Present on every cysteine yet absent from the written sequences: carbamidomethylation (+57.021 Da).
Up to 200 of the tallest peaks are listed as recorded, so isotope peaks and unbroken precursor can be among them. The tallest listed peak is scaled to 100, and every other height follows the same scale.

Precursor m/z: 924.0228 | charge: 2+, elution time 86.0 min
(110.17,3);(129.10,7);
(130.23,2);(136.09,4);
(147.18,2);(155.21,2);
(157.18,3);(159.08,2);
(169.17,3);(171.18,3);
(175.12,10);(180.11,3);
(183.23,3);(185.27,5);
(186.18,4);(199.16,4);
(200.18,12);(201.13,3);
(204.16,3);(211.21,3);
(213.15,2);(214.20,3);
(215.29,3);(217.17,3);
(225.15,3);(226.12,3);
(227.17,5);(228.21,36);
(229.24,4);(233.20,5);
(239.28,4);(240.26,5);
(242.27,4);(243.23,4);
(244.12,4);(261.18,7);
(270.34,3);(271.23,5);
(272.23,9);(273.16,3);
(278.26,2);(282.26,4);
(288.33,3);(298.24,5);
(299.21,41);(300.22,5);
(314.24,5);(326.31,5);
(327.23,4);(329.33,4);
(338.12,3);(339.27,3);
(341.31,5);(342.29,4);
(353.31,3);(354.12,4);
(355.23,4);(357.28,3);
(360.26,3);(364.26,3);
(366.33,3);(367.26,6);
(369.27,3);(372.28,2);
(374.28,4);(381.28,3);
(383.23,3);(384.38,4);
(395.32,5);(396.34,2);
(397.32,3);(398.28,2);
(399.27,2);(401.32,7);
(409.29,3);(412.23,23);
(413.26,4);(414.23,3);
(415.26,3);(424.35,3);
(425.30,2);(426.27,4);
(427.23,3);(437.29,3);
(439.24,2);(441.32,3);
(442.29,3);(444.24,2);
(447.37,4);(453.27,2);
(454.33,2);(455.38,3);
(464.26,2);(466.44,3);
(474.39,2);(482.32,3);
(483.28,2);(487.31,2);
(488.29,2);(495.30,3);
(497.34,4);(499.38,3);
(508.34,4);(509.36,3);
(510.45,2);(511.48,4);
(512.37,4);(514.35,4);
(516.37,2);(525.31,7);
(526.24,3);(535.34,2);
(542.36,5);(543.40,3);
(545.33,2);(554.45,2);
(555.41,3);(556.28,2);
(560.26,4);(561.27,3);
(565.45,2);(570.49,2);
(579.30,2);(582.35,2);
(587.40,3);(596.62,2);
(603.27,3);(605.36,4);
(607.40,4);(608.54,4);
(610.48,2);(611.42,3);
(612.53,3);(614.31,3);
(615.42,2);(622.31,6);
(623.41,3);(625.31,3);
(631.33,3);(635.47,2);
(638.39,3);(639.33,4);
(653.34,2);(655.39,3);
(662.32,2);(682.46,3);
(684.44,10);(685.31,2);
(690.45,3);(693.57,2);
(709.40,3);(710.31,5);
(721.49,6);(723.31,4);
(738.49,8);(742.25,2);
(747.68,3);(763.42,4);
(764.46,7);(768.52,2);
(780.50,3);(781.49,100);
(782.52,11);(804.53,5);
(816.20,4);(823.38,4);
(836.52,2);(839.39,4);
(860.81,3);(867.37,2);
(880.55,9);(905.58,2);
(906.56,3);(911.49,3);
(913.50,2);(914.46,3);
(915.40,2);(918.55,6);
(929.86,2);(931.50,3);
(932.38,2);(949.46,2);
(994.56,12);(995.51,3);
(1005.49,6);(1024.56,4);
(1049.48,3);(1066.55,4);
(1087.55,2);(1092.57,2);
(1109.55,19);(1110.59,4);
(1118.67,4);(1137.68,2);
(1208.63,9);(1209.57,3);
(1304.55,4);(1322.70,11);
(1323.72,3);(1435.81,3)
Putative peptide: NLALLNVDNVPPGEILR (almost certain, 99%)
Molecular formula: C82H139N23O25; Precursor error: -0.1 ppm; Bond coverage: 13 of 16; From protein: Uncharacterized protein (SPN3US_0041, G5DED4); Taxon: Salmonella phage; Precursor neutral mass: 1846.031 Da
Fragment assignments: 175.12 [y1]; 200.18 [a2]; 211.21 [b2-NH3]; 228.21 [b2]; 299.21 [b3]; 395.32 [b4-NH3]; 401.32 [y3]; 412.23 [b4]; 413.26 [b4 isotope]; 497.34 [a5]; 508.34 [b5-NH3]; 512.37 [y4-H2O]; 525.31 [b5]; 526.24 [b5 isotope]; 587.40 [y5]; 611.42 [a6]; 639.33 [b6]; 684.44 [y6]; 685.31 [y6 isotope]; 721.49 [b7-NH3]; 738.49 [b7]; 781.49 [y7]; 782.52 [y7 isotope]; 880.55 [y8]; 994.56 [y9]; 995.51 [y9 isotope]; 1066.55 [b10]; 1109.55 [y10]; 1110.59 [y10 isotope]; 1208.63 [y11]; 1209.57 [y11 isotope]; 1322.70 [y12]; 1323.72 [y12 isotope]; 1435.81 [y13]

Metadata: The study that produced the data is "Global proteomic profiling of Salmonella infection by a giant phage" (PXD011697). The sample was prepared from Salmonella phage SPN3US. Conditions of this sample: material: cells; medium: M9CA medium with glucose. enzyme=trypsin. The measurements were made on Orbitrap Fusion Lumos. Fragments were measured at unit resolution, so match them within 0.5 m/z.